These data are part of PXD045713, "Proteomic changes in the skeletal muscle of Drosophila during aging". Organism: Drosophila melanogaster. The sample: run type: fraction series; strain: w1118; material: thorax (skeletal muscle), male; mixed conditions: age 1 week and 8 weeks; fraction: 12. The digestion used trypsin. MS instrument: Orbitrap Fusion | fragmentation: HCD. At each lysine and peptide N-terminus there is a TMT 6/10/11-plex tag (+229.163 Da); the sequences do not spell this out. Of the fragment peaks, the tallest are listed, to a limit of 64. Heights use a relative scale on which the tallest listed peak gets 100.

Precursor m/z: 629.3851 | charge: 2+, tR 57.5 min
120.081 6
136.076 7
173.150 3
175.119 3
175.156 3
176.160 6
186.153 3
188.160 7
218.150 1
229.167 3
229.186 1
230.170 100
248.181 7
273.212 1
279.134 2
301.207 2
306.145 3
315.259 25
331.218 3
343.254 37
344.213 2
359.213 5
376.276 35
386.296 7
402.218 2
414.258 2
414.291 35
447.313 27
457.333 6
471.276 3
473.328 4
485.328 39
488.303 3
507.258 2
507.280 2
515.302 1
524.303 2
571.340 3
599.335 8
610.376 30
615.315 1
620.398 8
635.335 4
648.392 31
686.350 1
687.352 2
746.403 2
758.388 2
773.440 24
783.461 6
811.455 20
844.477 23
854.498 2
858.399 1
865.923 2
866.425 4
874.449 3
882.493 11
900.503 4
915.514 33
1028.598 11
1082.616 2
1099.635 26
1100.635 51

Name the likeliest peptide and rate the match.
1. LAAYYAK (99%)

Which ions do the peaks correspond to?
* 136.076 = imm Y
* 230.170 = tag ion
* 306.145 = int. AAY
* 315.259 = a(1)
* 343.254 = b(1)
* 376.276 = y(1)
* 386.296 = a(2)
* 414.291 = b(2)
* 447.313 = y(2)
* 457.333 = a(3)
* 485.328 = b(3)
* 610.376 = y(3)
* 620.398 = a(4)
* 648.392 = b(4)
* 773.440 = y(4)
* 783.461 = a(5)
* 811.455 = b(5)
* 844.477 = y(5)
* 854.498 = a(6)
* 882.493 = b(6)
* 915.514 = y(6)

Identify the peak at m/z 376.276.
m/z 376.276 is y(1): the last residue (K), charge 1+.